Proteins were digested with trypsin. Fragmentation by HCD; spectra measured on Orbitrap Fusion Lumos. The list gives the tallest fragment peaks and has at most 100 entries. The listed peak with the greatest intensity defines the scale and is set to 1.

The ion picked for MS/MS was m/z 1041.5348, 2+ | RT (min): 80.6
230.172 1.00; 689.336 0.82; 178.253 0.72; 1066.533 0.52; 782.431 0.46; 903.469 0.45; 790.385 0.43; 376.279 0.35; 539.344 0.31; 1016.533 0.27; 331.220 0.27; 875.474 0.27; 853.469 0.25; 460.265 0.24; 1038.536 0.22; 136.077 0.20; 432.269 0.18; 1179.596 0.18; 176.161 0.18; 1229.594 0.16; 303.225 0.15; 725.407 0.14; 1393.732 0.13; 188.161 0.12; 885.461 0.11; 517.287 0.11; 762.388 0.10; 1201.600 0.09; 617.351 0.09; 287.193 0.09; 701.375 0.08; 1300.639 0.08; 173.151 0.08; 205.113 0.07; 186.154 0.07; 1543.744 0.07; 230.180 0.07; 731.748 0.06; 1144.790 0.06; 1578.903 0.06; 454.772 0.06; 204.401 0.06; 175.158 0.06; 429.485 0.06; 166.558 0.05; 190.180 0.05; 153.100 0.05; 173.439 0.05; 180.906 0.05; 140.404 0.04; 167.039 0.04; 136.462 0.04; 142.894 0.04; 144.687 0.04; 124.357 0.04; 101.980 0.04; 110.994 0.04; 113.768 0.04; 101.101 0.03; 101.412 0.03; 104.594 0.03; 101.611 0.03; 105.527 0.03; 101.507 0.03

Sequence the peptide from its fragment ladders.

A neutral mass of 2081.055 Da follows from the precursor at m/z 1041.5348 with charge 2+.

y ions, from the C-terminus, starting at water plus a proton (19.018):
y1 376.279: +357.261 = K(+229.16)
y2 539.344: +163.065 = Y
y(n) 725.407: +186.063 = maybe W, or A + D, or E + G; order not shown
y(n) 782.431: +57.024 = G
y(n) 853.469: +71.038 = A
y(n) 1016.533: +163.064 = Y
y(n) 1179.596: +163.063 = Y
y(n) 1393.732: +214.136 = maybe L/I + T; order not shown
MH+ exceeds the last y ion by 688.33, corresponding to an open gap

We read the b series from the N-terminus, starting from a proton (1.007):
b1 331.220: +330.213 = T with the terminal +229.16
b2 460.265: +129.045 = E
b3 517.287: +57.022 = G
b5 689.336: +172.049 = maybe D + G; order not shown
b6 790.385: +101.049 = T
b7 903.469: +113.084 = L/I
b8 1066.533: +163.064 = Y
b9 1229.594: +163.061 = Y
b10 1300.639: +71.045 = A

What the steps support is [TMT6plex]-TEG<gap 172.049>TLYYAG<gap 186.063>YK[TMT6plex]; they leave the rest open. I and L are not distinguished.

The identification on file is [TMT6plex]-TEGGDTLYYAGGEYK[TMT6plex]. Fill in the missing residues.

- GD: calculated 172.048, observed 172.049
- GE: calculated 186.064, observed 186.063
Whole peptide: calculated 2081.036 Da, measured 2081.055.

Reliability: 99%
Fragment matches:
immonium Y 136.077
cleaved tag 230.172
a(1) 303.225
b(1) 331.220
y(1) 376.279
a(2) 432.269
b(2) 460.265
b(3) 517.287
y(2) 539.344
b(5) 689.336
y(4) 725.407
a(6) 762.388
y(5) 782.431
b(6) 790.385
y(6) 853.469
a(7) 875.474
b(7)-H2O 885.461
b(7) 903.469
y(7) 1016.533
a(8) 1038.536
b(8) 1066.533
y(8) 1179.596
a(9) 1201.600
b(9) 1229.594
b(10) 1300.639
y(10) 1393.732